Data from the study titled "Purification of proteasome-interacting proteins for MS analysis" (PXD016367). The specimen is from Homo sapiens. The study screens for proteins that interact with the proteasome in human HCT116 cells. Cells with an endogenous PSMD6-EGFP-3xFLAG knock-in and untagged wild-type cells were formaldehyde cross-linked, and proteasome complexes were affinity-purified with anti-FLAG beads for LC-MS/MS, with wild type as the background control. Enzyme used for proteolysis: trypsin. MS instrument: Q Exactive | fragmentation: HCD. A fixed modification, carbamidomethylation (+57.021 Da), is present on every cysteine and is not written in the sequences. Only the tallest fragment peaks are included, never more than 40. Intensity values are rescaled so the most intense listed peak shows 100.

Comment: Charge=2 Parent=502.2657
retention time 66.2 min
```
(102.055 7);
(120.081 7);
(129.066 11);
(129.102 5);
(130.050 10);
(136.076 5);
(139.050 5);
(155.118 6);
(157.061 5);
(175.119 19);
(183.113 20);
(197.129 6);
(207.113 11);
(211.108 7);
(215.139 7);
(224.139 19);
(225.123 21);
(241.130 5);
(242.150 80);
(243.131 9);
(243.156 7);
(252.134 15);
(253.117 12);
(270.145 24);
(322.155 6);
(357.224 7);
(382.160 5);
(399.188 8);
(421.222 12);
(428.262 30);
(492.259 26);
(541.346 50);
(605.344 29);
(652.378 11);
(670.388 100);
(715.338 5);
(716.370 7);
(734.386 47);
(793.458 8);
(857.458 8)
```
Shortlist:
#1 [+42.0106]-NIELAVM[+15.9949]R: fair, 70%
Peak assignments:
670.388	y6-CH4SO
242.150	a2
541.346	y5-CH4SO
734.386	y6
428.262	y4-CH4SO
605.344	y5
492.259	y4
270.145	b2
175.119	y1
252.134	b2-H2O
253.117	b2-NH3
421.222	y3
129.066	a1
399.188	b3
357.224	y3-CH4SO
716.370	y6-H2O
102.055	E immonium
322.155	y2
157.061	b1
382.160	b3-NH3